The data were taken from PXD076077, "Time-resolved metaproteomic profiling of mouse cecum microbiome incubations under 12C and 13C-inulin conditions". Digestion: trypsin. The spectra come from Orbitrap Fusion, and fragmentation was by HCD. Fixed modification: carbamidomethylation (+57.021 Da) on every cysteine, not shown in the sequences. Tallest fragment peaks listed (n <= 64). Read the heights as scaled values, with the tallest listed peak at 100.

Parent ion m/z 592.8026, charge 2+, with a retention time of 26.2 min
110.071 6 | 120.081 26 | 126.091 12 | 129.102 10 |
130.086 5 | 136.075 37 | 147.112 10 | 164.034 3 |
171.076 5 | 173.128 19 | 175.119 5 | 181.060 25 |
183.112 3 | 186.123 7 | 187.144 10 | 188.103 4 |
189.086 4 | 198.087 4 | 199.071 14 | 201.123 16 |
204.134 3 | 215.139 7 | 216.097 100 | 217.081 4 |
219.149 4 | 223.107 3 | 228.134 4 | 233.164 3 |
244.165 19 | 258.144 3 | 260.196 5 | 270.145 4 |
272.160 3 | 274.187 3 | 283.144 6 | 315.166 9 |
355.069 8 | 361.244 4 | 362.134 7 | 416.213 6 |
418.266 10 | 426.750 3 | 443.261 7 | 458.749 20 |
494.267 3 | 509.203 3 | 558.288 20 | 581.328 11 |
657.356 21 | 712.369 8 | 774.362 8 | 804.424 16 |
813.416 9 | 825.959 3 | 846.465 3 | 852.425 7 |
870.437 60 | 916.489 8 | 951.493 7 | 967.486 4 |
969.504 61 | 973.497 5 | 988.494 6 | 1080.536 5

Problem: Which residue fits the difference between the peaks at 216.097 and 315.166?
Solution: The distance between the peaks is 99.069, which fits the residue mass of valine (V), 99.068.

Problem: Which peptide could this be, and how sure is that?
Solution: SQVGTMYGTLK (prob. 0.99)

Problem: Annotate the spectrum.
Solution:
b2: 216.097
y9: 969.504
y8: 870.437
immonium Y: 136.075
b2-NH3: 199.071
y5: 581.328
int. TL-CO: 187.144
y1-H2O: 129.102
y4: 418.266
y1: 147.112
y7: 813.416
b3: 315.166
y6: 712.369
y9-H2O: 951.493
int. TL: 215.139
y8-H2O: 852.425
y10-NH3: 1080.536
y1-NH3: 130.086
y2: 260.196
a2: 188.103
int. QV: 228.134
b2-H2O: 198.087
y3: 361.244
int. GTL: 272.160
int. VGT: 258.144

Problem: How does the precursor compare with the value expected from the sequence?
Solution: Error in ppm: -0.1 (calculated m/z 592.8026).

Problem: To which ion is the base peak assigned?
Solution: The peak at m/z 216.097 is assigned to b2, which represents the first 2 residues (SQ), charge 1+.

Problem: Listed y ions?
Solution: y1, y2, y3, y4, y5, y6, y7, y8 and y9.

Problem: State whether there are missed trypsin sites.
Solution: No.